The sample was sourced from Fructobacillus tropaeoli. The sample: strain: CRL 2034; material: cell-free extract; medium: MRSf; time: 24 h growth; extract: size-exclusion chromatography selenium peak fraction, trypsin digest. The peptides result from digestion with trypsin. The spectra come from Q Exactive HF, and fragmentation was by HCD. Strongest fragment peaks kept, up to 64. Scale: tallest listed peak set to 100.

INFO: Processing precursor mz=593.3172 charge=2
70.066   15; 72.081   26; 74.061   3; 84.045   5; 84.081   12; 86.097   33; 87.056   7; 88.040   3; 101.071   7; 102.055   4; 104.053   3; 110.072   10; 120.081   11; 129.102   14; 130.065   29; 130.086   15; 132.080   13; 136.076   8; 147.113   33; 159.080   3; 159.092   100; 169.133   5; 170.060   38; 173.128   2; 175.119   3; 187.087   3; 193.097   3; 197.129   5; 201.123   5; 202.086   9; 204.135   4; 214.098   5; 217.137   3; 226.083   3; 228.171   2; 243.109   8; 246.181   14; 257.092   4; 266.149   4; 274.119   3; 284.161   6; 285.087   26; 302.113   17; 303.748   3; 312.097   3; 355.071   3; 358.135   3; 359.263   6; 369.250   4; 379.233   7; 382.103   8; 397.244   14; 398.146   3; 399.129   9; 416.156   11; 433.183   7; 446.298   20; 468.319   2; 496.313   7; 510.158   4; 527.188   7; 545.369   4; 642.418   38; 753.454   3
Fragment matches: 159.092 [W immonium], 642.418 [y6], 86.097 [L/I immonium], 147.113 [y1], 72.081 [V immonium], 446.298 [y4], 302.113 [b2], 70.066 [P immonium], 130.086 [y1-NH3], 129.102 [y1-H2O], 246.181 [y2], 397.244 [int(PVSL)], 84.081 [K-NH3 immonium], 416.156 [b3], 399.129 [b3-NH3], 243.109 [int(NQ)], 527.188 [b4-NH3], 101.071 [Q immonium], 496.313 [int(PVSLV)], 87.056 [N immonium], 359.263 [y3], 284.161 [int(PVS)], 197.129 [int(PV)], 201.123 [int(SL)], 169.133 [int(PV-CO)], 84.045 [Q-NH3 immonium], 545.369 [y5], 266.149 [int(PVS-H2O)], 274.119 [a2], 88.040 [D immonium], 753.454 [y7-NH3], 398.146 [b3-H2O], 358.135 [int(DNQ)], 173.128 [int(SL-CO)], 228.171 [y2-H2O]
Sequences that fit:
1. WDNQPVSLVK (0.99)
Modified residues: none
Formula: C54H84N14O16
Theoretical neutral mass: 1184.6190 Da
Precursor mass error: +0.7 ppm
Backbone bonds with an ion: 8 of 9
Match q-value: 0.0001
Neutral mass: 1184.620 Da
Order taken from the database: W1-D2